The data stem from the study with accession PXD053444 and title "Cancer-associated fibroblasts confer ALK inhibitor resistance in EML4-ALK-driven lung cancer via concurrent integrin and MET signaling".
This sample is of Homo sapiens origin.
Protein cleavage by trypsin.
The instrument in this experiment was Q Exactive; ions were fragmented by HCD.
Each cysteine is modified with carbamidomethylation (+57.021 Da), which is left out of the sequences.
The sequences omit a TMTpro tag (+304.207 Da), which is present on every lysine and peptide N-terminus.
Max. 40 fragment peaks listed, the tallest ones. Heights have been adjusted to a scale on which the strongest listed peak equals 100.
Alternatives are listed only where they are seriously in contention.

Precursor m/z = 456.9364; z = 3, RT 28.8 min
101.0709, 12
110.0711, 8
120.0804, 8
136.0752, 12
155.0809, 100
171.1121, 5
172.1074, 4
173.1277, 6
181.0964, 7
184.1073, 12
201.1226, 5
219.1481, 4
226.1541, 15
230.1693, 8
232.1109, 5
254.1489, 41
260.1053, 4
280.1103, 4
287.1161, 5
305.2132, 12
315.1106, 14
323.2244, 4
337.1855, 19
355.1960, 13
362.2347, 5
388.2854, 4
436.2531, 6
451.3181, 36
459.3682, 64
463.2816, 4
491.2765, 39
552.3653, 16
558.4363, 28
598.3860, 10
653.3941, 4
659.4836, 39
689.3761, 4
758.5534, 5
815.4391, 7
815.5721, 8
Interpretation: GEPTQTK, high
PTMs: only the fixed ones | Formula: C47[13C]14H103N11[15N]4O19 | Calculated mass: 1367.7906 Da | Backbone bonds with an ion: 5 of 6 | Measured neutral mass: 1367.787 Da | Order not shown by the fragments: P3-T4
Annotation:
101.0709, 12 [imm. Q]
110.0711, 8 [?]
120.0804, 8 [?]
136.0752, 12 [?]
155.0809, 100 [?]
171.1121, 5 [?]
172.1074, 4 [?]
173.1277, 6 [?]
181.0964, 7 [?]
184.1073, 12 [?]
201.1226, 5 [?]
219.1481, 4 [?]
226.1541, 15 [?]
230.1693, 8 [?]
232.1109, 5 [?]
254.1489, 41 [?]
260.1053, 4 [?]
280.1103, 4 [?]
287.1161, 5 [?]
305.2132, 12 [cleaved tag]
315.1106, 14 [?]
323.2244, 4 [?]
337.1855, 19 [?]
355.1960, 13 [?]
362.2347, 5 [b1]
388.2854, 4 [?]
436.2531, 6 [?]
451.3181, 36 [y1]
459.3682, 64 [?]
463.2816, 4 [a2]
491.2765, 39 [b2]
552.3653, 16 [y2]
558.4363, 28 [?]
598.3860, 10 [?]
653.3941, 4 [?]
659.4836, 39 [?]
689.3761, 4 [b4]
758.5534, 5 [?]
815.4391, 7 [?]
815.5721, 8 [?]